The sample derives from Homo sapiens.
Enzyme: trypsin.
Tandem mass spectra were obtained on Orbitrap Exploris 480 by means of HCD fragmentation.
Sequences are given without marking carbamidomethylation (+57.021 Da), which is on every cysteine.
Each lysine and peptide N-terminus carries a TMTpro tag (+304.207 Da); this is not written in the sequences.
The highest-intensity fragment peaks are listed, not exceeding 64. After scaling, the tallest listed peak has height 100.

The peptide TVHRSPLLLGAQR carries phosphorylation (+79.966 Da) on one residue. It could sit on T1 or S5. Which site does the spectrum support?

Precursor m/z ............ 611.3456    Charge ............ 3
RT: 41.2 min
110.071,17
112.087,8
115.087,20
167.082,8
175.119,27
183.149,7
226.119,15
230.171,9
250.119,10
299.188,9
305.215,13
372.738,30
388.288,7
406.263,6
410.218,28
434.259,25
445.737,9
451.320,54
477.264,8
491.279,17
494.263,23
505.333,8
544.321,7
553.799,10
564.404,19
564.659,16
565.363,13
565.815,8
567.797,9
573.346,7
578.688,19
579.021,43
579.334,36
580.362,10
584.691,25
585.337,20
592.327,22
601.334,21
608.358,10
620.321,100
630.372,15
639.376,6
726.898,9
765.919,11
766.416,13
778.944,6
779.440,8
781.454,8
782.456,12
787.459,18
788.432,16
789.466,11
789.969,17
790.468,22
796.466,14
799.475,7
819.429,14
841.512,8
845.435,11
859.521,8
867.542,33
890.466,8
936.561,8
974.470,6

ion(s): b_1 at 406.263 and b_2 at 505.333 | fits: S5 | does not fit: T1. The peptide is TVHRS(ph)PLLLGAQR, with the modification on S5.

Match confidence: near certain
Annotation: 110.07 (imm H); 112.09 (imm R-NH3); 175.12 (y_1); 305.22 (tag ion); 406.26 (b_1); 434.26 (b_5-H3PO4++); 505.33 (b_2); 544.32 (y_5); 578.69 (precursor-H3PO4+++); 867.54 (y_8); 936.56 (y_9-H3PO4)